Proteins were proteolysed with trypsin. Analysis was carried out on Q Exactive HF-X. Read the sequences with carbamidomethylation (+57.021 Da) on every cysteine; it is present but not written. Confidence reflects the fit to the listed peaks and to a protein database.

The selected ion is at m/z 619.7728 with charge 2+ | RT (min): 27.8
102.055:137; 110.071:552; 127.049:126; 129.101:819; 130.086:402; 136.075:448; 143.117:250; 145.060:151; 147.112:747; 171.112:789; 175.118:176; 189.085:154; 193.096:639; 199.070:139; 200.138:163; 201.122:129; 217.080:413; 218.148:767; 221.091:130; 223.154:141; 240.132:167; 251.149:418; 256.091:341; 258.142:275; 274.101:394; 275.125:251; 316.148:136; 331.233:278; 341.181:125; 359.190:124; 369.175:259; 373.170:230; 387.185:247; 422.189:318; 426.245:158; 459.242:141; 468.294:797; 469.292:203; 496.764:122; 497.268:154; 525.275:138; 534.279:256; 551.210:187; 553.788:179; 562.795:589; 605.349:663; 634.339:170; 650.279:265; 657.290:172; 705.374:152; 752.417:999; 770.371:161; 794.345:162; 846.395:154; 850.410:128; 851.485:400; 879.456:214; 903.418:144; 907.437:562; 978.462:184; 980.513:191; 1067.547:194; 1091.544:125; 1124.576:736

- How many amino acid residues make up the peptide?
  A total of 11 residues.

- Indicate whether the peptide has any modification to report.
  No modification to report.

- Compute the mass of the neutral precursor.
  Take the m/z, subtract 1.00728, multiply what remains by 2, and you get 1237.531 Da.

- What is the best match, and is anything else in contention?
  GYDGPVVECDK
Match probability: 99%

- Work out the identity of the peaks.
  147.112 is y1, 551.210 is y4, 650.279 is y5, 846.395 is y7, 903.418 is y8, 221.091 is b2, 129.101 is y1-18, 130.086 is y1-17, 193.096 is a2, 102.055 is immonium E, 136.075 is immonium Y
Further peaks fit a co-eluting peptide: IGSEVFHHLAK/2 at m/z 619.34, with 171.112 is b2, 218.148 is y2, 258.142 is b3, 331.233 is y3, 387.185 is b4, 605.349 is y5, 752.417 is y6, 851.485 is y7, 907.437 is b8, 1124.576 is y10